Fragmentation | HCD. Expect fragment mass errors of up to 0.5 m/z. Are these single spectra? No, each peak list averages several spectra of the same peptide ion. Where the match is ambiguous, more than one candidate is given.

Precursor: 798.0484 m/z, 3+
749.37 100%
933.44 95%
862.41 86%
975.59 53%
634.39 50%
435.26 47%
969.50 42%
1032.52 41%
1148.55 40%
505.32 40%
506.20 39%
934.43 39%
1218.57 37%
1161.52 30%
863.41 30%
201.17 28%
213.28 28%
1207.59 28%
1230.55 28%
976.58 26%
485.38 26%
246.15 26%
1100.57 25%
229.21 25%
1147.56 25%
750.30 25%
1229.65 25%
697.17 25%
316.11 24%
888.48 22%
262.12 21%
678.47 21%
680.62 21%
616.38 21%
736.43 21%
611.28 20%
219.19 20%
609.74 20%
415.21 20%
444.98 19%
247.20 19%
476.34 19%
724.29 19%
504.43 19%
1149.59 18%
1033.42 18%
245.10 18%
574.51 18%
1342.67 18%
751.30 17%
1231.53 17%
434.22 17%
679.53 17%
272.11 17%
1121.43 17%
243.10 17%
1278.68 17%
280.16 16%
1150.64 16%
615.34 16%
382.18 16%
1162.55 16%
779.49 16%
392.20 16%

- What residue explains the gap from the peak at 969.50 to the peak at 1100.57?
  Subtraction gives 131.07, which matches the residue mass of methionine (M) (131.04).

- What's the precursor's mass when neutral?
  From (m/z − 1.00728) × 3 we get 2391.123 Da.

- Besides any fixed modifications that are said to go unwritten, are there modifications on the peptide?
  Yes. The peptide carries the following: carbamidomethylation on C19.

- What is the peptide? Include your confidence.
  VIEGDKNVNMMEVAIDEAC(+57.02)VR
Est. probability: 99%

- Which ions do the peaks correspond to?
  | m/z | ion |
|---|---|
| 213.28 | b2 |
| 434.22 | y3 |
| 485.38 | b9^2+ |
| 505.32 | y4 |
| 616.38 | b11^2+ or y5-H2O |
| 634.39 | y5 |
| 749.37 | y6 |
| 750.30 | y6 M+1 |
| 862.41 | y7 |
| 863.41 | y7 M+1 |
| 933.44 | y8 |
| 934.43 | y8 M+1 |
| 969.50 | b9 |
| 1032.52 | y9 |
| 1033.42 | y9 M+1 |
| 1100.57 | b10 |
| 1161.52 | y10 |
| 1162.55 | y10 M+1 |
| 1342.67 | b12-H2O |

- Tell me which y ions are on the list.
  y3, y4, y5, y6, y7, y8, y9 and y10.

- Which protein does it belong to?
  Phosphate-specific transport system accessory protein PhoU (phoU, P0A9K7), residues 54 to 74.

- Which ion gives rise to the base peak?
  That peak, m/z 749.37, is y6: the last 6 residues (DEACVR), charge 1+.

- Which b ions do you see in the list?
  b2, b9 and b10.